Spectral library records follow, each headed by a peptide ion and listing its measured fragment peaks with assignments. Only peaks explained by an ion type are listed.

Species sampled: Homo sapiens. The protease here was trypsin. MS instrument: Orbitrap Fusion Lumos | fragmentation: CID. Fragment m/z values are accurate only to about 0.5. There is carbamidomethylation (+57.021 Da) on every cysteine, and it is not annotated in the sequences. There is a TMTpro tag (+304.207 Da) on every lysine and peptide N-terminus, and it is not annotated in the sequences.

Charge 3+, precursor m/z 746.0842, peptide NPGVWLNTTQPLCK
821.5/100 [y4]
822.5/61 [y4 isotope]
411.3/39 [y4++]
635.4/33 [b9-H2O++]
451.4/31 [y1]
593.9/23 [b8++]
419.2/19 [b1]
611.4/18 [y2]
672.5/18 [b4]
699.4/17 [b10-H2O++]
893.9/17 [b13++]
949.5/12 [y5]
708.8/11 [b10++]
1415.8/10 [b10]
971.6/10 [b6]
644.4/8 [b9++ or a4]
858.5/8 [b5]
690.4/8 [y9++]
475.7/8 [y5++]
950.5/7 [y5 isotope]
612.5/6 [y2 isotope]
Reliability: very high

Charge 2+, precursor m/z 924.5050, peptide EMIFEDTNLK
1069.5/100 [b6]
779.5/90 [y4]
1170.6/78 [y7]
678.4/71 [y3 or b3]
565.3/43 [b2]
451.3/42 [y1]
1397.7/42 [b9]
1284.6/38 [b8]
1070.5/36 [b6 isotope]
894.6/36 [y5]
1023.6/35 [y6]
1414.7/32 [y9]
434.3/30 [b1]
825.4/29 [b4]
954.5/27 [b5]
1283.7/26 [y8]
1398.7/25 [b9 isotope]
1415.7/22 [y9 isotope]
780.6/22 [y4 isotope]
915.5/22 [p-H2O++]
564.4/20 [y2]
1285.6/14 [b8 isotope]
1024.6/10 [y6 isotope]
650.4/10 [a3]
955.6/10 [b5 isotope]
895.5/8 [y5 isotope]
566.3/7 [b2 isotope]
826.4/7 [b4 isotope]
797.4/6 [a4]
762.5/6 [y4-NH3]
Reliability: very high

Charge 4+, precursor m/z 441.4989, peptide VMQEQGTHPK
404.3/100 [b1]
550.9/97 [y7++]
422.4/96 [y5++]
486.3/69 [y6++]
535.3/47 [b2]
410.5/42 [y8+++]
614.8/20 [y8++]
433.4/19 [y1-H2O]
405.4/18 [b1 isotope]
451.4/17 [y1]
663.4/16 [b3]
460.8/15 [b5++]
536.3/12 [b2 isotope]
343.3/6 [y3++]
393.7/6 [y4++]
Reliability: very high